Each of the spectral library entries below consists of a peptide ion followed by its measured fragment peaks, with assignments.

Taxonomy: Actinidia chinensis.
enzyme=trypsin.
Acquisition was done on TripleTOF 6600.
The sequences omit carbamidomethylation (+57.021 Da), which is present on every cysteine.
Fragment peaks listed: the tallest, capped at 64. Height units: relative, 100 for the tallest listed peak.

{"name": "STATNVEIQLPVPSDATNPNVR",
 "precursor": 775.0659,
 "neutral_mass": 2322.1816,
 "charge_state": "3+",
 "peak_list": [[130.064,3],[169.130,3],[185.093,3,"int PS"],[197.138,3],[214.160,3],[228.132,3],[231.094,3],[233.131,3],[242.151,3,"int IQ"],[260.125,3,"b3+"],[300.108,3],[316.147,3],[371.156,5,"int PSDA"],[371.193,3,"int EIQ"],[386.207,3,"y7++"],[408.213,3],[420.252,3],[458.213,5],[458.292,3],[472.740,5],[485.281,15,"y4+"],[529.274,8],[539.328,5],[574.281,5,"b6+"],[599.326,8,"y5+"],[633.826,6,"y12++"],[652.377,5],[675.334,2],[680.393,8],[700.378,11,"y6+"],[702.263,5],[771.397,8,"y7+"],[781.386,5],[798.416,6],[878.407,5],[886.428,11,"y8+"],[926.469,9,"b9-H2O+"],[944.481,24,"b9+"],[973.476,20,"y9+"],[994.539,5],[1004.454,7],[1029.552,6,"a10+"],[1039.536,15,"b10-H2O+"],[1052.512,8,"y10-H2O+"],[1053.481,5,"y10-NH3+"],[1057.549,27,"b10+"],[1070.521,100,"y10+"],[1070.527,42],[1154.596,5,"b11+"],[1169.598,5,"y11+"],[1211.497,3],[1236.640,2,"b12-NH3+"],[1236.699,2],[1240.527,2],[1240.606,2],[1248.648,5,"y12-H2O+"],[1249.606,5,"y12-NH3+"],[1253.680,11,"b12+"],[1266.646,42,"y12+"],[1491.630,1],[1548.797,20]]}
Posterior probability: 99%